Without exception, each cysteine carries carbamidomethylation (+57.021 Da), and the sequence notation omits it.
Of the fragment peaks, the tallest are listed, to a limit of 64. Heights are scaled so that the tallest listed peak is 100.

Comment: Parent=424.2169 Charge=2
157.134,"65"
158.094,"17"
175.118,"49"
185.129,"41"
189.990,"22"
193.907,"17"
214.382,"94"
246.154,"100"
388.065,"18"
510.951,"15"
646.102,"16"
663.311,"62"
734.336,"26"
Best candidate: LASGTGDAR (almost certain)
PTMs: none
Elemental formula: C33H58N12O14
Monoisotopic mass: 846.4195 Da
Precursor mass error: -0.4 ppm
Intensity explained: 66%
Cleavages seen: 4 of 8
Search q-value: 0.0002
Peak assignments:
mz,ion
175.118,y1
246.154,y2
663.311,y7
734.336,y8
185.129,b2
158.094,y1-NH3
157.134,a2

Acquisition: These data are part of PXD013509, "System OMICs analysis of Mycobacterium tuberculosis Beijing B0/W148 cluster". The sample analysed here came from Mycobacterium tuberculosis. Sample details: material: cells; medium: Middlebrook 7H9 with OADC; extract: whole-cell lysate, in-gel trypsin digest. Proteolysis: trypsin. The experiment used Q Exactive as its mass spectrometer.